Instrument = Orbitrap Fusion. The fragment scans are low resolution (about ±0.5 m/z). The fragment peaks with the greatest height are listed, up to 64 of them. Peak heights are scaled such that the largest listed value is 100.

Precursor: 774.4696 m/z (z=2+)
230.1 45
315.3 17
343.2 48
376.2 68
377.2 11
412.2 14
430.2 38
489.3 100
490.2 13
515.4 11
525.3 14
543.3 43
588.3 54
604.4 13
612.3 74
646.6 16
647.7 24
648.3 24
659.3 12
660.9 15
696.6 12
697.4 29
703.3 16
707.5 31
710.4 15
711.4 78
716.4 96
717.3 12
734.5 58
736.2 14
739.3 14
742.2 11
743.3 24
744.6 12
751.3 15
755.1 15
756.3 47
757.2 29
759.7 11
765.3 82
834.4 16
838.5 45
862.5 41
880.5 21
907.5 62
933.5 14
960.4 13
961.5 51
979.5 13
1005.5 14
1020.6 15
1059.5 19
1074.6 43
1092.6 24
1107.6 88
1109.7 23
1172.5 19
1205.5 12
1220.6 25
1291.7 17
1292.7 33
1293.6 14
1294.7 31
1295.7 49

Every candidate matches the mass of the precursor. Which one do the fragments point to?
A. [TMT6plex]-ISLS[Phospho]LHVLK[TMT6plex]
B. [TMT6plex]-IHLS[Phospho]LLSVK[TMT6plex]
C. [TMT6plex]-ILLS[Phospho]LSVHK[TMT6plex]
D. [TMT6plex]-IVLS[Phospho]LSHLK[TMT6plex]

Answer: A
Matched b and y ions per candidate: 13 for A, 4 for B, 9 for C and 6 for D.

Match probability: 99%
Annotation:
y1	376.2
y2	489.3
y3	588.3
y5	838.5
y6	1005.5
y8	1205.5
b1	343.2
b2	430.2
b3	543.3
b4	710.4
b6	960.4
b7	1059.5
b8	1172.5
y6-H3PO4	907.5
y7-H3PO4	1020.6
y8-H3PO4	1107.6
b2-H2O	412.2
b3-H2O	525.3
b4-H3PO4	612.3
b6-H3PO4	862.5
b7-H3PO4	961.5
b8-H3PO4	1074.6
a1	315.3
a3	515.4
prec-H2O 2+	765.3
y1 iso1	377.2
y2 iso1	490.2